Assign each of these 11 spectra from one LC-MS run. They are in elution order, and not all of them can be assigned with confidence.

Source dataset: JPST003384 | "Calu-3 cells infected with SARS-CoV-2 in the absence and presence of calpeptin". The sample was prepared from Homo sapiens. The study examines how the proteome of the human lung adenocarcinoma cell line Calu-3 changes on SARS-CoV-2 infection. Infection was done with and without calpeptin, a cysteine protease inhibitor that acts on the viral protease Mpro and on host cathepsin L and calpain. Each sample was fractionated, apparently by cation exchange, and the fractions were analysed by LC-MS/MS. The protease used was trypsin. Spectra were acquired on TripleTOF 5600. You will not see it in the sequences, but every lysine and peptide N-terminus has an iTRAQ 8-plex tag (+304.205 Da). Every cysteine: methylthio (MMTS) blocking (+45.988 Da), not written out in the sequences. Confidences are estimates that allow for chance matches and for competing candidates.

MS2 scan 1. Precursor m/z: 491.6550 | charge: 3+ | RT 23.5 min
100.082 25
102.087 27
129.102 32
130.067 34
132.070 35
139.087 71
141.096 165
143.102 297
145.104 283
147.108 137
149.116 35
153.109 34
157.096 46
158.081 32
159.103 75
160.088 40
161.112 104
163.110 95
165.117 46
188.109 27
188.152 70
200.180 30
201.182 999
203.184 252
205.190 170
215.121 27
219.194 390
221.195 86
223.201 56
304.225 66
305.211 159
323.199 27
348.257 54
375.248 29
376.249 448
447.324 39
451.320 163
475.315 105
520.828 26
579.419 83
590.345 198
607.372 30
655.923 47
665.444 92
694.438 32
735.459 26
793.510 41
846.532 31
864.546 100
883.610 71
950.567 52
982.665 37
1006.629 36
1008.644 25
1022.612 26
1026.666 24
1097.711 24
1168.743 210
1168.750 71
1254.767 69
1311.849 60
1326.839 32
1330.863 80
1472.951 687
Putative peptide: unidentified
Neutral mass: 1471.943 Da

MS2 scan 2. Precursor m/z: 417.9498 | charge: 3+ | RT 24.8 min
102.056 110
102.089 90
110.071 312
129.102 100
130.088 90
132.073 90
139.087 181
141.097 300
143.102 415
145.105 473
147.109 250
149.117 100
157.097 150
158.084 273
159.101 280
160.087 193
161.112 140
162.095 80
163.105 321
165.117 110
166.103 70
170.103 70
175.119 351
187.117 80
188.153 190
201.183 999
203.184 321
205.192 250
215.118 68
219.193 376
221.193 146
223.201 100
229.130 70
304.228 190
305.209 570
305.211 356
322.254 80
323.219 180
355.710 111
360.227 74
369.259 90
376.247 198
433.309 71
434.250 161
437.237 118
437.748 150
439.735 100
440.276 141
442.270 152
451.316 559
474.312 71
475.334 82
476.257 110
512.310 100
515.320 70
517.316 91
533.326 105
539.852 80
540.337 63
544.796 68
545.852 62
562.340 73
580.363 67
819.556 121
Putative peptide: not identified
Neutral mass: 1250.828 Da

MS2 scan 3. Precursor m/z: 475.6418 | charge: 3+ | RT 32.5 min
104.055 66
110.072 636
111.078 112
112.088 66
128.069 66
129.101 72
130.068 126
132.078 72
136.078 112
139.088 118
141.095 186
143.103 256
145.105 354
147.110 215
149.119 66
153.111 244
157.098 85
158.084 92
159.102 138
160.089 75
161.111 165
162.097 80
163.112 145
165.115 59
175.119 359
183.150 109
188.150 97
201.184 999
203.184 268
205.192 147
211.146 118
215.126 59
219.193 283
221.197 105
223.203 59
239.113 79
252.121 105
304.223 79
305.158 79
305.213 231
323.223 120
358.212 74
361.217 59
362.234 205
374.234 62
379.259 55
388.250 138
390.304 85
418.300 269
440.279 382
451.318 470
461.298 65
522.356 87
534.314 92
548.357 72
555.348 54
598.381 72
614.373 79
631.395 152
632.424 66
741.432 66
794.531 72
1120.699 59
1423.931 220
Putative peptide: no peptide assigned
Neutral mass: 1423.904 Da

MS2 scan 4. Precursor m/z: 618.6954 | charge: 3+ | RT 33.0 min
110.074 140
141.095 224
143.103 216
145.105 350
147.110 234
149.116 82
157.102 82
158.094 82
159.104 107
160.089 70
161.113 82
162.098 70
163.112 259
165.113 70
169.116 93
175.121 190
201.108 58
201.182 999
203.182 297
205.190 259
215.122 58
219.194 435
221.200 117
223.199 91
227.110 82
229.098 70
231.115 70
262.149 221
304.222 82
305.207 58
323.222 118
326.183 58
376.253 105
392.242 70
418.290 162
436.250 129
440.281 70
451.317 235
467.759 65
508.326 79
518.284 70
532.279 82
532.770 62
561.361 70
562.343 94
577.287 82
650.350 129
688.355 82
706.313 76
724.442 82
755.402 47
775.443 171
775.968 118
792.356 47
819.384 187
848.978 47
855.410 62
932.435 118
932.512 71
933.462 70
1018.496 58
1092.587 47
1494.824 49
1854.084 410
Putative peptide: MVDREQLVQK
Assignment confidence: leaning
Neutral mass: 1853.064 Da
Explained peaks: 436.250 [b1], 451.317 [y1], 532.279 [b6++], 562.343 [y2-NH3], 650.350 [b3], 1854.084 [p]

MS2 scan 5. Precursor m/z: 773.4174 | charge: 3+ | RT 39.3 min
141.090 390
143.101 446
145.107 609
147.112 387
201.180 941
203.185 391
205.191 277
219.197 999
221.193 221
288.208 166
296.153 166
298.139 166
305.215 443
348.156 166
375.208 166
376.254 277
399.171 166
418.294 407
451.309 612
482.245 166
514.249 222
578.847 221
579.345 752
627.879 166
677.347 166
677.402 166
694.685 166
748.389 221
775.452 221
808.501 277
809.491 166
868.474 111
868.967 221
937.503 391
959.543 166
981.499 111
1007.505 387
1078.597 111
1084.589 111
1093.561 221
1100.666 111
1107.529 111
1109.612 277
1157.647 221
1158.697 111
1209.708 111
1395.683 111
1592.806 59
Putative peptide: not identified
Neutral mass: 2317.230 Da

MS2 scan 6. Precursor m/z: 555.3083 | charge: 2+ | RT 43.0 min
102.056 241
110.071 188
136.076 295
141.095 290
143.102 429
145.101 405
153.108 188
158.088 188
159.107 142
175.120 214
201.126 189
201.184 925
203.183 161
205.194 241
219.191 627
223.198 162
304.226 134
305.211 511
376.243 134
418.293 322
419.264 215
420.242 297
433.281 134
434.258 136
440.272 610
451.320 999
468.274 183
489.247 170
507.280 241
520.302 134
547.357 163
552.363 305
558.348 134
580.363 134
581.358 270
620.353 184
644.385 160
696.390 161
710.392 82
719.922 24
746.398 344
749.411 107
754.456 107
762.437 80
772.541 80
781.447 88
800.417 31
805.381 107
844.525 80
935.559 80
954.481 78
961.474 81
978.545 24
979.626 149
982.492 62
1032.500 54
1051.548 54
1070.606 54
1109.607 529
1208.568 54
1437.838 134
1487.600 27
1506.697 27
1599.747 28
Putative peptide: no peptide assigned
Neutral mass: 1108.602 Da

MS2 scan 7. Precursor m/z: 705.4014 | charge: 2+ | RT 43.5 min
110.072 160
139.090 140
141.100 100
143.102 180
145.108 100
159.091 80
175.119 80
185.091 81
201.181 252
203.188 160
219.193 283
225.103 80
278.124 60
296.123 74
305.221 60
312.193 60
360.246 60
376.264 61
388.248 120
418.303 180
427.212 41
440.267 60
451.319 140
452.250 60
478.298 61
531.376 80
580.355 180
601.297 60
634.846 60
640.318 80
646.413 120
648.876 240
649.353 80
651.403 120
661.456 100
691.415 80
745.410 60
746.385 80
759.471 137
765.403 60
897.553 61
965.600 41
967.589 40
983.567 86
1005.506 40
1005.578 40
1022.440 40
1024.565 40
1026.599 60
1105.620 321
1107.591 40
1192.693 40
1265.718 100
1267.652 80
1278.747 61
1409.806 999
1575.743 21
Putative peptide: none found
Neutral mass: 1408.788 Da

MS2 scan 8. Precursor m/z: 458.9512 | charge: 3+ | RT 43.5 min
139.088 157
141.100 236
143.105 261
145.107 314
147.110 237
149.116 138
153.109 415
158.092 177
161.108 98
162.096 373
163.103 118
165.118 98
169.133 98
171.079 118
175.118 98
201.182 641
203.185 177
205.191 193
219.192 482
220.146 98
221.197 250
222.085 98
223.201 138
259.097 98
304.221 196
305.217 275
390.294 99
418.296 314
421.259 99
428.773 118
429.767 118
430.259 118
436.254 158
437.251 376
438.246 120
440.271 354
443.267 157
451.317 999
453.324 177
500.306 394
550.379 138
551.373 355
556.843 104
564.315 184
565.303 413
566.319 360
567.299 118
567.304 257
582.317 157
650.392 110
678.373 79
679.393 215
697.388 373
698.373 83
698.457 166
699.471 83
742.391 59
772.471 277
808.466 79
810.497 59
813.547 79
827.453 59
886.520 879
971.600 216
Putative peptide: unknown
Neutral mass: 1373.832 Da

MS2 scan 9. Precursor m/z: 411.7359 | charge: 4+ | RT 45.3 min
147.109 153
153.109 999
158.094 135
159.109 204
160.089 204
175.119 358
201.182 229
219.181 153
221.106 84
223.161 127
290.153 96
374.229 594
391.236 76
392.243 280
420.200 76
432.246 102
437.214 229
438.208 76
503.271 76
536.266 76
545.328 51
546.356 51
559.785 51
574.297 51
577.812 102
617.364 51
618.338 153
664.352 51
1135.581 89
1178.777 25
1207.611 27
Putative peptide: unidentified
Neutral mass: 1642.914 Da

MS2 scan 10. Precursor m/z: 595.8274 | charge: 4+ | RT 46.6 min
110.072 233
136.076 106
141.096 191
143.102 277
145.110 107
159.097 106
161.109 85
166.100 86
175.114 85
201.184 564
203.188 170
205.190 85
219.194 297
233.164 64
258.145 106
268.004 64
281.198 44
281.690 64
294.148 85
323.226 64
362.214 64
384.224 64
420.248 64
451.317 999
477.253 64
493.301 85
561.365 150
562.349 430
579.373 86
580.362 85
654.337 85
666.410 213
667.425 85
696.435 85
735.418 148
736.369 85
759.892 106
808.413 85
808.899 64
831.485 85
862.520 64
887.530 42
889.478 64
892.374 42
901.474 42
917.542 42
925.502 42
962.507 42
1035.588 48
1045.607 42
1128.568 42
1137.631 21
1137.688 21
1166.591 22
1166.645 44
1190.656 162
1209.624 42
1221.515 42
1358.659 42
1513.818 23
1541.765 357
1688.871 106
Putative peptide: TSLELWMHTDPVSQK
Assignment confidence: leaning
Neutral mass: 2379.280 Da
Explained peaks: 110.072 [immonium H], 451.317 [y1], 493.301 [b2], 561.365 [y2-H2O], 562.349 [y2-NH3], 579.373 [y2], 666.410 [y3], 735.418 [b4], 759.892 [b10++], 808.413 [b11++], 862.520 [y5], 901.474 [b13++]

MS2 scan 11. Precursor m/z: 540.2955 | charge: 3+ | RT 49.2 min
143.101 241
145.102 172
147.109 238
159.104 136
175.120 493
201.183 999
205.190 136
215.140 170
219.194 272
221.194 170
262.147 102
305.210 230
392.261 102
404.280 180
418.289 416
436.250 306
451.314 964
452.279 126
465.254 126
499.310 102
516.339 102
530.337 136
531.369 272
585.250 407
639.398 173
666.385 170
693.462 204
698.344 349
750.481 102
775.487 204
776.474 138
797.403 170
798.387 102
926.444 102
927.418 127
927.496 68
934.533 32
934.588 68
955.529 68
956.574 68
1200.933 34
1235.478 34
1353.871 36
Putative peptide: MCLVEIEK
Assignment confidence: leaning
Neutral mass: 1617.865 Da
Explained peaks: 305.210 [tag ion], 436.250 [b1], 451.314 [y1], 452.279 [y5-H2O++], 585.250 [b2], 698.344 [b3], 797.403 [b4], 926.444 [b5]